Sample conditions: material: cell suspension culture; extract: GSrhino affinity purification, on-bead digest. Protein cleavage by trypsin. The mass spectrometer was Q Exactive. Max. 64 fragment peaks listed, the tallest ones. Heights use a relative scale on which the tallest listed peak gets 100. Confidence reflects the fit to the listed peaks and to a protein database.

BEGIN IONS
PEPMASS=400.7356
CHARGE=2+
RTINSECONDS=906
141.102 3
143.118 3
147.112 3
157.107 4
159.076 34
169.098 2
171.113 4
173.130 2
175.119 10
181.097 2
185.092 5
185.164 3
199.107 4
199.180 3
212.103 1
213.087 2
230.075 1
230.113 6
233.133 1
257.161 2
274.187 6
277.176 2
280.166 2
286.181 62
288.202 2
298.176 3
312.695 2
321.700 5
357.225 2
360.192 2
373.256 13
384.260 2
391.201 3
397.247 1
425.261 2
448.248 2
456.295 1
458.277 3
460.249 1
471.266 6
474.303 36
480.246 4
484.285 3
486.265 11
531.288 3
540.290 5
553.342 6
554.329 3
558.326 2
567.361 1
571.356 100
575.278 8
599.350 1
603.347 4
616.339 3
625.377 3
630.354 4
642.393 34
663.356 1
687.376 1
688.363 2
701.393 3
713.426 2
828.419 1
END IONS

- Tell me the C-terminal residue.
  The residue is arginine (R).

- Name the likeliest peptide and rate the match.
  SAAPTVVR
Estimated confidence: confident

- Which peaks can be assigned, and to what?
  141.102 -> int(AP-CO); 157.107 -> y(1)-H2O; 159.076 -> b(2); 169.098 -> int(AP); 171.113 -> int(PT-CO); 175.119 -> y(1); 181.097 -> int(PT-H2O); 199.107 -> int(PT); 212.103 -> b(3)-H2O; 230.113 -> b(3); 257.161 -> y(2)-NH3; 274.187 -> y(2); 277.176 -> y(5)-H2O++; 280.166 -> int(PTV-H2O); 286.181 -> y(5)++; 298.176 -> int(PTV); 312.695 -> y(6)-H2O++; 321.700 -> y(6)++; 373.256 -> y(3); 397.247 -> int(PTVV); 456.295 -> y(4)-H2O; 474.303 -> y(4); 553.342 -> y(5)-H2O; 554.329 -> y(5)-NH3; 571.356 -> y(5); 642.393 -> y(6); 713.426 -> y(7)
Probable co-eluting peptide: LRSEIDNVKK/3 at m/z 401.23, with 147.112 -> y(1); 357.225 -> b(3); 486.265 -> b(4); 599.350 -> b(5); 603.347 -> y(5); 828.419 -> b(7)